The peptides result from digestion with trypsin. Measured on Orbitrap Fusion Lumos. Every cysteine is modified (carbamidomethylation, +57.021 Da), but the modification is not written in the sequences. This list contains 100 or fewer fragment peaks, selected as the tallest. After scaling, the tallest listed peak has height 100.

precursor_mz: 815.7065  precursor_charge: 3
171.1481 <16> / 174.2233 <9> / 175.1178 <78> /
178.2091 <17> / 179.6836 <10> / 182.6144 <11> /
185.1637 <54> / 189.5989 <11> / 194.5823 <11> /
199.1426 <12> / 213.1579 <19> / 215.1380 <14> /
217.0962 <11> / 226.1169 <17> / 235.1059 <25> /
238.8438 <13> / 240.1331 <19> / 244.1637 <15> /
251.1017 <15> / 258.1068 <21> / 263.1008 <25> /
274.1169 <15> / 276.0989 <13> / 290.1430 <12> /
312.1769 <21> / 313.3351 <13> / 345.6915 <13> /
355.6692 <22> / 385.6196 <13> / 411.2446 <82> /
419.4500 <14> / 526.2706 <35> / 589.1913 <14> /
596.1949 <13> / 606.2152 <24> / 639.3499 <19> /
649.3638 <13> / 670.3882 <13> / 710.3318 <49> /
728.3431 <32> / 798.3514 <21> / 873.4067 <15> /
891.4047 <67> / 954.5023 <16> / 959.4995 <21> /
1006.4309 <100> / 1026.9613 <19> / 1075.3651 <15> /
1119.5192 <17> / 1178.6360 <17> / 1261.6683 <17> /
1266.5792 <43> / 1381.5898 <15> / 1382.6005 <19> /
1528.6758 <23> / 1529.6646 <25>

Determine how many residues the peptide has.
Its length is 19 residues.

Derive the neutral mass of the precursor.
Neutral mass = 3 × (m/z − 1.00728) = 2444.098 Da.

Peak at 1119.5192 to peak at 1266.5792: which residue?
Difference 147.0600, in line with phenylalanine (F) (residue mass 147.0684).

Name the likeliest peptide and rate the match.
LVNSM(ox)QEVFDFIDYW(ox)DVHR
Chance of being right: 90%

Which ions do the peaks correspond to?
y1	175.1178
a2	185.1637
b2	213.1579
internal FD-CO	235.1059
internal QE	258.1068
internal FD	263.1008
internal M(ox)Q	276.0989
y2	312.1769
y5-H2O^2+	355.6692
y3	411.2446
y4	526.2706
internal DYW(ox)D	596.1949
y5-H2O	710.3318
y5	728.3431
y6	891.4047
y7	1006.4309
y8	1119.5192
y9	1266.5792
y11	1528.6758

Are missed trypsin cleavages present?
It has none.

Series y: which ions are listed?
y1, y2, y3, y4, y5, y6, y7, y8, y9 and y11.

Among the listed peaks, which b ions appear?
b2.